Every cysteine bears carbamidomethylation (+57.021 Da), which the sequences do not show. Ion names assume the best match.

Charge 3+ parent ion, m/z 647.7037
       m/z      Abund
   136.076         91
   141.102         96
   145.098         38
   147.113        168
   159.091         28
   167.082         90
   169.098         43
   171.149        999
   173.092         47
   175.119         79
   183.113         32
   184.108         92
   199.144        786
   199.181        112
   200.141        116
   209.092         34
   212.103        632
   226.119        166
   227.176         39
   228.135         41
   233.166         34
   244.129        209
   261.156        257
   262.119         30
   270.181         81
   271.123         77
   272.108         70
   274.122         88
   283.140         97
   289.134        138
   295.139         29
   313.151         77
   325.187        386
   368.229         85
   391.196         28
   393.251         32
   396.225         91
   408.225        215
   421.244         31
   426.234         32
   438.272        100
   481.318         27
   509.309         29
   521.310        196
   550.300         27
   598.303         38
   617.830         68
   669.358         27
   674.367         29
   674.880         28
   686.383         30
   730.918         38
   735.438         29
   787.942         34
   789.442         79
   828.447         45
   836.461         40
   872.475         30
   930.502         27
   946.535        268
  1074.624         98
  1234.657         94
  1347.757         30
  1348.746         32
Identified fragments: 171.149 (a2+) | 199.144 (b2+) | 212.103 (internal PN) | 325.187 (internal PNL) | 946.535 (y8+) | 261.156 (y2+) | 408.225 (y3+) | 244.129 (y2-NH3+) | 521.310 (y4+) | 147.113 (y1+) | 289.134 (internal CK) | 200.141 (internal NL-CO) | 199.181 (internal LL-CO) | 438.272 (internal PNLL) | 1074.624 (y9+) | 283.140 (internal APN) | 141.102 (internal AP-CO) | 1234.657 (y10+) | 184.108 (internal PN-CO) | 396.225 (internal APNL) | 274.122 (internal LC) | 368.229 (y6++) | 270.181 (b3+) | 313.151 (internal PNT) | 617.830 (y10++) | 169.098 (internal AP) | 228.135 (internal NL) | 836.461 (y14++) | 227.176 (internal LL) | 598.303 (internal PNLLC) | 730.918 (y12++) | 787.942 (y13++) | 426.234 (internal PNTI) | 262.119 (internal FN) | 1347.757 (y11+) | 686.383 (internal PNTILF) | 674.367 (y11++) | 295.139 (internal PNT-H2O) | 735.438 (y6+) | 391.196 (y3-NH3+)
Ranking:
  VVAPNLLCKPNTILFNK 99%
PTMs: only the fixed ones
Formula: C89H149N23O23S
Monoisotopic mass: 1940.0917 Da
Precursor mass error: -1.3 ppm
Bonds covered: 13 of 16
Observed mass: 1940.089 Da
Peptide ends: one end was not made by the enzyme
Stretches of unproven order: P10-N11, T12-I13

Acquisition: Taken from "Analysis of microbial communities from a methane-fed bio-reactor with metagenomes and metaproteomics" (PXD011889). The sample: organism: bioreactor microbial community (Methylocystis, Pseudoxanthomonas, Meiothermus); treatment: methane with selenate as electron acceptor. Proteolysis was carried out with trypsin. How were the spectra acquired? On Q Exactive Plus, using HCD.